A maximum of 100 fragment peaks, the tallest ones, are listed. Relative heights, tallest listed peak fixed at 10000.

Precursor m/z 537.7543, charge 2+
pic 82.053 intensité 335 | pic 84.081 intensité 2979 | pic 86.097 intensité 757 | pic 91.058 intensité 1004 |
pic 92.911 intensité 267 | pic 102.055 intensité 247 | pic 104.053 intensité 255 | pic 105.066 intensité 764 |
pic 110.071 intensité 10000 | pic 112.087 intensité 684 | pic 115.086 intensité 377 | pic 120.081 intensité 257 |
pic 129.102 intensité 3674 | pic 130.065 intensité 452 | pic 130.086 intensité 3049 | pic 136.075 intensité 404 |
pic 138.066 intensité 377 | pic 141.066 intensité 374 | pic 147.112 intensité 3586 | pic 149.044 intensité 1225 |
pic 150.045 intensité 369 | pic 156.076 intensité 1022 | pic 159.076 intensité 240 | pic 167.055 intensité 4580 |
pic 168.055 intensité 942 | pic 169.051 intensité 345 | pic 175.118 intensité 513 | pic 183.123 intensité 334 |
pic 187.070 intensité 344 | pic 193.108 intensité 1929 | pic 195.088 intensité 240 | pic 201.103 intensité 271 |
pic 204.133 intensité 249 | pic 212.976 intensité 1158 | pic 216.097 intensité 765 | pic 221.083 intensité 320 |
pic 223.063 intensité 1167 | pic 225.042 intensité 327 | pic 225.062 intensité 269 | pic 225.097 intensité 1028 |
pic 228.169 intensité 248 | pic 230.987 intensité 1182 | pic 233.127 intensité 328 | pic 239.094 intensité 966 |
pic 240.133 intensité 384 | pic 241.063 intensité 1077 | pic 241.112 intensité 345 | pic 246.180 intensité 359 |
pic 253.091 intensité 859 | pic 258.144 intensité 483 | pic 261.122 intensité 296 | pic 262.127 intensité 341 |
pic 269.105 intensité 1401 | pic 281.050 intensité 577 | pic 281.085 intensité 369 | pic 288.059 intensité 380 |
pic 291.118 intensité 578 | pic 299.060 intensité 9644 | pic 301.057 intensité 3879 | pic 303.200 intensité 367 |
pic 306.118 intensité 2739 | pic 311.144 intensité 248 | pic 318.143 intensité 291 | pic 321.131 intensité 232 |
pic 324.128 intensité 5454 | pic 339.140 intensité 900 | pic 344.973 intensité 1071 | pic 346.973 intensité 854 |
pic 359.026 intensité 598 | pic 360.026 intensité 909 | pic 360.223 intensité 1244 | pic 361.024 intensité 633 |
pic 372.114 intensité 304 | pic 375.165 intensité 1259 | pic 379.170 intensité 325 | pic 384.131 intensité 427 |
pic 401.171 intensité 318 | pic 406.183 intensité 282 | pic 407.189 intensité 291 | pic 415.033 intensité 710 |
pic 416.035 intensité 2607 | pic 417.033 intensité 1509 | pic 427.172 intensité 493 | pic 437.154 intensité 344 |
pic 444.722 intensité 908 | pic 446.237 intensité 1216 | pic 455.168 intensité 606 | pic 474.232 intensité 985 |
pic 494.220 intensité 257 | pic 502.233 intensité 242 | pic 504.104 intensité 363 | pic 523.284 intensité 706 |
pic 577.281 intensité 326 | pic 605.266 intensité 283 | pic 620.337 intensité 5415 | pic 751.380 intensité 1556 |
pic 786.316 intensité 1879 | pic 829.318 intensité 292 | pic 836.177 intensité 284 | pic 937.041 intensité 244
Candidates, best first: {"ADHMPYGGVK": 0.99}
Mods: none
Calculated monoisotopic mass: 1073.4964 Da
Mass error: -2.2 ppm
Share of listed intensity explained: 44%
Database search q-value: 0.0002
Organism: Nitrospira moscoviensis
Measured neutral mass: 1073.494 Da
Order not fixed by the main ion series: none
Peak labels: K-17 immonium 84.081; M immonium 104.053; H immonium 110.071; y1-18 129.102; y1-17 130.086; Y immonium 136.075; y1 147.112; a2 159.076; b2 187.070; y2-18 228.169; y2 246.180; y3 303.200; b3-18 306.118; int. PYG 318.143; b3 324.128; y4 360.223; int. PYGG 375.165; int. DHM 384.131; a4 427.172; b4-18 437.154; y8^2+ 444.722; b4 455.168; int. PYGGV 474.232; y9^2+ 502.233; y5 523.284; y6 620.337; y7 751.380; b8 829.318

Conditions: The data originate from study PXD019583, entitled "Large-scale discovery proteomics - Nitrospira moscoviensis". The material is from Nitrospira moscoviensis. Experimental condition: run type: fraction series; strain: M-1; genome: NZ_CP011801.1; material: cells; medium: NOB mineral salts medium with nitrite; setting: membrane bioreactor, steady state; extract: soluble protein fraction, high pH reversed-phase fractionated; fraction: high pH fraction 3. Protease for the digest: trypsin. What were the spectra measured on? Q Exactive.